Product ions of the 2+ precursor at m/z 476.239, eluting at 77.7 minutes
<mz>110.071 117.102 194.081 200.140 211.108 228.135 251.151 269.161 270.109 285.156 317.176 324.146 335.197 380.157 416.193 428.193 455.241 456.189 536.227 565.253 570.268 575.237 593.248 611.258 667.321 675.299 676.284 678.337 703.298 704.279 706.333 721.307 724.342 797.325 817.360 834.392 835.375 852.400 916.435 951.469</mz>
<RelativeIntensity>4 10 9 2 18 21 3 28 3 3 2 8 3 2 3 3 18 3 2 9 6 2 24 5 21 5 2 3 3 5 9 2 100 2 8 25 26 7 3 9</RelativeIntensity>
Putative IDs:
- VQGPDWHL, secure, 99%
Modified residues: none
Theoretical neutral mass: 950.4610 Da
Cleavages seen: 6 of 7
Source protein: Neuroblast differentiation-associated protein AHNAK (AHNAK, Q09666)
Taxon: Homo sapiens
Observed mass: 950.463 Da
Assigned peaks:
y6 724.34
y2 269.16
y7-NH3 835.38
y7-H2O 834.39
y5 667.32
b2 228.14
y3 455.24
b2-NH3 211.11
y6-H2O 706.33
parent 951.47
int. WH 324.15
y7 852.40
y4 570.27
H immonium 110.07
b3 285.16
y2-H2O 251.15
int. GPD 270.11
int. GPDW 456.19
int. PDWH 536.23
a2 200.14

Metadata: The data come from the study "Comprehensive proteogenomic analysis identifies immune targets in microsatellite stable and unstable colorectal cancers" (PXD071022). Source species: Homo sapiens. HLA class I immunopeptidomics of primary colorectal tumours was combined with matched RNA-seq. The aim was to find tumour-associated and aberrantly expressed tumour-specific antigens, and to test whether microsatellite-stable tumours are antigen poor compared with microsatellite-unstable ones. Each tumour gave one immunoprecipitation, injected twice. Experimental condition: material: primary tumor tissue (colon); clinical group: gastrointestinal stromal tumor; extract: HLA class I peptides (W6/32 immunoprecipitation). Peptides analyzed as is, no protease digest. Recorded on Orbitrap Ascend.